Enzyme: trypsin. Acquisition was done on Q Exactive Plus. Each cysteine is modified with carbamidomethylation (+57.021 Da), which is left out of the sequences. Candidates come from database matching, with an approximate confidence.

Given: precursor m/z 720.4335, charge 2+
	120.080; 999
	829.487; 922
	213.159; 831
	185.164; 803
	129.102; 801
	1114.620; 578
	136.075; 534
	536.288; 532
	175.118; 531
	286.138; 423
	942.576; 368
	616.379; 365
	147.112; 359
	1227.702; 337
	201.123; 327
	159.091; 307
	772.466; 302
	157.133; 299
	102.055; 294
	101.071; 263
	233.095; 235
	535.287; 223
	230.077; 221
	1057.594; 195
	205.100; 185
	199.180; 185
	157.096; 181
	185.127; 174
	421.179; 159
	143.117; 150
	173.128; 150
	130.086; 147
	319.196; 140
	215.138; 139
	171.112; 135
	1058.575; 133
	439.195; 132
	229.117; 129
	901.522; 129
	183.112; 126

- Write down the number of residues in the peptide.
  Length: 15 residues.

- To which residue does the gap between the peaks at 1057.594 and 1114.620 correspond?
  gap=57.026; residue=glycine (G); residue mass=57.021

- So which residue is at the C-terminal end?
  R = arginine.

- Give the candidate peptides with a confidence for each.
  VLLGDLGGVAISAVR
Reliability: confident

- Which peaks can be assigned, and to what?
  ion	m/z
y1	175.12
a2	185.16
b2	213.16
int LGD	286.14
y6	616.38
y8	772.47
y9	829.49
y10	942.58
y11	1057.59
y12	1114.62
y13	1227.70

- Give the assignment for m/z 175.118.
  The m/z 175.118 peak is y1, meaning the last residue (R), charge 1+.

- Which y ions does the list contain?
  y1, y6, y8, y9, y10, y11, y12 and y13.

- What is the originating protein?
  DNA-directed RNA polymerase subunit alpha (rpoA, A0T0K0), residues 43 to 57.